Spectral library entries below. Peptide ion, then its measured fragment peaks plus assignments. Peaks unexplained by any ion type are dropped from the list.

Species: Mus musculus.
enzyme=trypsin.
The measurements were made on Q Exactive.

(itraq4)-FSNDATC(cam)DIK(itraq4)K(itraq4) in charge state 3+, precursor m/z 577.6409
m=120.081 i=12 imm. F
m=145.109 i=46 cleaved tag
m=202.082 i=5 SN internal
m=230.077 i=5 ND internal
m=264.182 i=9 a1
m=282.209 i=9 y2++
m=291.215 i=54 y1
m=292.177 i=14 b1
m=317.109 i=13 SND internal
m=338.751 i=100 y3++
m=396.265 i=6 y4++
m=476.281 i=12 y5++
m=493.253 i=13 b3
m=526.804 i=16 y6++
m=553.319 i=5 y7-H2O++
m=562.323 i=39 y7++
m=563.412 i=31 y2
m=571.639 i=7 p-H2O+++
m=571.969 i=8 p-NH3+++
m=608.280 i=52 b4
m=619.835 i=8 y8++
m=676.496 i=25 y3
m=676.857 i=9 y9++
m=679.316 i=17 b5
m=720.374 i=26 y10++
m=780.359 i=5 b6
m=791.522 i=14 y4
m=951.554 i=20 y5
m=1052.601 i=15 y6
m=1055.422 i=16 b8
m=1123.638 i=6 y7
m=1238.664 i=5 y8
P(correct): 0.99

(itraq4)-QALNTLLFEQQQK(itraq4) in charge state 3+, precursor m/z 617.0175
m=101.071 i=8 imm. Q
m=120.081 i=52 imm. F
m=145.109 i=38 cleaved tag
m=215.139 i=13 TL internal
m=228.134 i=9 LN internal
m=249.123 i=9 FE-CO internal
m=273.167 i=9 b1
m=277.118 i=11 FE internal
m=291.215 i=100 y1
m=344.204 i=13 b2
m=401.263 i=13 y2-H2O
m=402.246 i=28 y2-NH3
m=419.273 i=23 y2
m=457.289 i=24 b3
m=529.324 i=10 y3-H2O
m=530.306 i=29 y3-NH3
m=547.333 i=12 y3
m=571.332 i=49 b4
m=654.370 i=55 b5-H2O
m=658.366 i=26 y4-NH3
m=672.380 i=72 b5
m=675.391 i=17 y4
m=757.471 i=8 a6
m=767.454 i=23 b6-H2O
m=785.465 i=41 b6
m=804.435 i=19 y5
m=898.547 i=23 b7
m=951.503 i=21 y6
m=1064.587 i=8 y7
P(correct): 0.99

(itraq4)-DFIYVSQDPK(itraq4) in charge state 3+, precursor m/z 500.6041
m=101.071 i=2 imm. Q
m=136.076 i=18 imm. Y
m=145.108 i=4 cleaved tag
m=194.638 i=9 y2++
m=198.088 i=2 SQ-H2O internal
m=216.098 i=7 SQ internal
m=244.093 i=3 QD internal
m=260.136 i=14 b1
m=291.215 i=22 y1
m=307.176 i=2 y4-H2O++
m=331.124 i=4 SQD internal
m=370.257 i=3 y2-H2O
m=379.210 i=3 a2
m=388.267 i=100 y2
m=407.205 i=32 b2
m=492.294 i=15 a3
m=503.296 i=2 y3
m=520.289 i=58 b3
m=614.327 i=3 y4-NH3
m=655.358 i=9 a4
m=683.352 i=26 b4
m=718.387 i=3 y5
m=754.427 i=1 a5
m=782.422 i=3 b5
m=851.441 i=1 b6-H2O
P(correct): 0.99

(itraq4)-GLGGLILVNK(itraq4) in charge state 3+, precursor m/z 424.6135
m=145.108 i=22 cleaved tag
m=202.130 i=10 b1
m=287.219 i=9 a2
m=291.214 i=63 y1
m=315.215 i=14 b2
m=372.236 i=12 b3
m=388.231 i=23 y2-NH3
m=401.262 i=6 a4
m=405.258 i=71 y2
m=429.258 i=100 b4
m=504.326 i=36 y3
m=514.347 i=57 a5
m=542.342 i=99 b5
m=617.410 i=14 y4
m=627.433 i=6 a6
m=655.426 i=28 b6
P(correct): 0.99

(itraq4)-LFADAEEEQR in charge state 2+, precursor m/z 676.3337
m=102.055 i=6 imm. E
m=120.081 i=8 imm. F
m=145.108 i=100 cleaved tag
m=158.092 i=16 y1-NH3
m=175.119 i=63 y1
m=230.198 i=38 a1
m=258.109 i=6 ADA internal
m=258.193 i=65 b1
m=286.151 i=16 y2-NH3
m=303.177 i=51 y2
m=334.139 i=7 FAD internal
m=405.262 i=10 b2
m=432.218 i=17 y3
m=476.298 i=14 b3
m=561.262 i=20 y4
m=591.326 i=34 b4
m=662.365 i=10 b5
m=690.306 i=9 y5
m=761.342 i=84 y6
m=791.406 i=12 b6
m=876.371 i=22 y7
m=947.407 i=33 y8
m=1094.474 i=69 y9
P(correct): 0.99

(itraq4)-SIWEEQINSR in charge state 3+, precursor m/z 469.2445
m=101.071 i=14 imm. Q
m=102.055 i=42 imm. E
m=145.108 i=26 cleaved tag
m=158.092 i=16 y1-NH3
m=159.092 i=50 imm. W
m=175.119 i=68 y1
m=204.146 i=10 a1
m=232.141 i=55 b1
m=245.125 i=14 y2-NH3
m=262.151 i=24 y2
m=317.230 i=23 a2
m=327.215 i=8 b2-H2O
m=345.225 i=82 b2
m=359.167 i=37 y3-NH3
m=376.194 i=100 y3
m=472.251 i=9 y4-NH3
m=489.279 i=94 y4
m=503.311 i=32 a3
m=531.303 i=38 b3
m=600.310 i=40 y5-NH3
m=617.337 i=47 y5
m=632.354 i=8 a4
m=660.348 i=58 b4
m=728.371 i=10 y6-H2O
m=746.379 i=19 y6
m=789.391 i=19 b5
P(correct): 0.99